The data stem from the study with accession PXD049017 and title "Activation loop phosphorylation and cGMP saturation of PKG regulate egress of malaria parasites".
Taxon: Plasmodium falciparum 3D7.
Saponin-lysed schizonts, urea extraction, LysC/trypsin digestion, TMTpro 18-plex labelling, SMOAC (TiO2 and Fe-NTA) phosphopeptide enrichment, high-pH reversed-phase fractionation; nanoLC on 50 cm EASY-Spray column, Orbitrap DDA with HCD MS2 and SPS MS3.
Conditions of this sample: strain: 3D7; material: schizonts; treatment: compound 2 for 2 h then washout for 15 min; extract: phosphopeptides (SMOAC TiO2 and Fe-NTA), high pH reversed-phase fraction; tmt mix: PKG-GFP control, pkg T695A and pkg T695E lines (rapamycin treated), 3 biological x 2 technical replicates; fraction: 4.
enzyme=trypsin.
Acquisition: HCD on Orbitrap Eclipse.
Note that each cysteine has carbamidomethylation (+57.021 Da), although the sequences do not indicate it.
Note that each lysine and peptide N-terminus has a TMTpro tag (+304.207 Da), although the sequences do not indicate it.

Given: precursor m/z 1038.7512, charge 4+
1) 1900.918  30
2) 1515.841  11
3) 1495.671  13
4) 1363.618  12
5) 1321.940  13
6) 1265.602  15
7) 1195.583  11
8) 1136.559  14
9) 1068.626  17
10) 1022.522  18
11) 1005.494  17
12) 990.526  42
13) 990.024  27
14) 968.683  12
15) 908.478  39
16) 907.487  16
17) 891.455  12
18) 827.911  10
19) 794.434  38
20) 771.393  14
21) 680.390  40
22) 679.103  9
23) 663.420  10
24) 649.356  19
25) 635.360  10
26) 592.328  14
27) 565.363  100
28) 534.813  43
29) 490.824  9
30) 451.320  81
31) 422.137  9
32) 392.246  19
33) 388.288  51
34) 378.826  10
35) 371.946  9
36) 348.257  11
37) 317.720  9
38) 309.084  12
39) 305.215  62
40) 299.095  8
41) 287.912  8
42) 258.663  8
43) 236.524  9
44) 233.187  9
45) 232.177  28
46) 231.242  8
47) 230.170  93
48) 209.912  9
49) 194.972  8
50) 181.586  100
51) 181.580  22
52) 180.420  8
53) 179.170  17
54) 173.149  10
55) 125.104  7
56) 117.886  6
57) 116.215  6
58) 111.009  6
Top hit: SKEDN[+0.9840]NENNNDNKNNNDNENNNDNK (prob. 90%) or SKEDNN[+0.9840]ENNNDNKNNNDNENNNDNK (prob. 5%)
The fragments leave the site open.
Molecular formula: C140[13C]28H267N45[15N]8O68 | Calculated mass: 4150.9766 Da | Precursor mass error: -0.2 ppm | Cleavages seen: 11 of 24 | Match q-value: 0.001 | Protein's organism: Plasmodium falciparum | Precursor neutral mass: 4150.976 Da | Residues whose order the peaks leave open: K2-D4, N6-N9, N10-D17, N18-E19
Fragment assignments under the best match:
1) 1900.918  30 = unknown
2) 1515.841  11 = unknown
3) 1495.671  13 = unknown
4) 1363.618  12 = unknown
5) 1321.940  13 = unknown
6) 1265.602  15 = y8
7) 1195.583  11 = unknown
8) 1136.559  14 = unknown
9) 1068.626  17 = b4
10) 1022.522  18 = y6
11) 1005.494  17 = y6-NH3
12) 990.526  42 = unknown
13) 990.024  27 = unknown
14) 968.683  12 = unknown
15) 908.478  39 = y5
16) 907.487  16 = unknown
17) 891.455  12 = y5-NH3
18) 827.911  10 = b9++
19) 794.434  38 = y4
20) 771.393  14 = unknown
21) 680.390  40 = y3
22) 679.103  9 = unknown
23) 663.420  10 = unknown
24) 649.356  19 = unknown
25) 635.360  10 = unknown
26) 592.328  14 = b5++
27) 565.363  100 = y2
28) 534.813  43 = b4++
29) 490.824  9 = unknown
30) 451.320  81 = y1
31) 422.137  9 = unknown
32) 392.246  19 = b1
33) 388.288  51 = unknown
34) 378.826  10 = unknown
35) 371.946  9 = unknown
36) 348.257  11 = unknown
37) 317.720  9 = unknown
38) 309.084  12 = unknown
39) 305.215  62 = tag ion
40) 299.095  8 = unknown
41) 287.912  8 = unknown
42) 258.663  8 = unknown
43) 236.524  9 = unknown
44) 233.187  9 = unknown
45) 232.177  28 = unknown
46) 231.242  8 = unknown
47) 230.170  93 = unknown
48) 209.912  9 = unknown
49) 194.972  8 = unknown
50) 181.586  100 = unknown
51) 181.580  22 = unknown
52) 180.420  8 = unknown
53) 179.170  17 = unknown
54) 173.149  10 = unknown
55) 125.104  7 = unknown
56) 117.886  6 = unknown
57) 116.215  6 = unknown
58) 111.009  6 = unknown